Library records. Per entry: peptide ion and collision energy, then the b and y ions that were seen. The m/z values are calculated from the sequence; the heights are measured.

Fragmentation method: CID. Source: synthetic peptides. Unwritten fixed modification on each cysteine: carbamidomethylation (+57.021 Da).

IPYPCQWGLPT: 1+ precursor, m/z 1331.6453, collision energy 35
'631.2908','2' b5
'759.3494','4' b6
'945.4287','10' b7
'958.4451','15' y8
'1002.4502','28' b8
'1115.5343','100' b9
'1121.5084','6' y9
'1212.5870','3' b10
'1218.5612','3' y10

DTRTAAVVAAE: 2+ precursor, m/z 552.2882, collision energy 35
'219.0975','10' y2
'290.1347','12' y3
'389.2031','20' y4
'407.7245','4' b8^2
'443.2431','37' b9^2
'478.7616','100' b10^2
'488.2715','3' y5
'494.7747','2' y10^2
'616.3049','3' b6
'715.3734','31' b7
'814.4418','33' b8
'885.4789','26' b9
'956.5160','13' b10

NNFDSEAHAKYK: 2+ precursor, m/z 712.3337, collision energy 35
'229.0931','29' b2
'310.1761','39' y2
'359.2057','16' y6^2
'376.1616','32' b3
'438.2711','19' y3
'467.2431','13' y8^2
'491.1885','35' b4
'509.3082','45' y4
'557.7493','10' b10^2
'578.2205','13' b5
'598.2908','100' y10^2
'639.2809','23' b11^2
'646.3671','55' y5
'655.3122','68' y11^2
'717.4042','19' y6
'778.3002','6' b7
'846.4468','32' y7
'915.3591','32' b8
'933.4789','77' y8
'986.3962','29' b9
'1048.5059','77' y9
'1114.4912','35' b10
'1195.5742','35' y10
'1277.5546','16' b11

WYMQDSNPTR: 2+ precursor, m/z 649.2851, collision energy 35
'276.1666','3' y2
'287.6508','2' y5^2
'350.1499','30' b2
'373.2194','41' y3
'409.1936','2' y7^2
'474.7138','6' y8^2
'481.1904','11' b3
'487.2623','14' y4
'556.2455','4' y9^2
'574.2944','25' y5
'609.2490','12' b4
'689.3213','23' y6
'724.2759','14' b5
'811.3079','4' b6
'817.3799','34' y7
'925.3509','11' b7
'948.4203','100' y8
'1022.4036','2' b8
'1111.4836','6' y9
'1123.4513','5' b9

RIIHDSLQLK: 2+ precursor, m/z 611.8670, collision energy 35
'260.1969','9' y2
'270.1924','3' b2
'318.1848','1' b5^2
'352.2029','6' y6^2
'361.7008','6' b6^2
'383.2765','5' b3
'388.2554','4' y3
'418.2429','5' b7^2
'420.7323','3' y7^2
'477.2744','1' y8^2
'482.2722','100' b8^2
'501.3395','5' y4
'520.3354','27' b4
'533.8164','5' y9^2
'538.8142','35' b9^2
'588.3715','53' y5
'635.3624','48' b5
'703.3985','10' y6
'722.3944','6' b6
'835.4785','23' b7
'840.4574','6' y7
'953.5414','3' y8
'963.5370','29' b8
'1066.6255','5' y9
'1076.6211','19' b9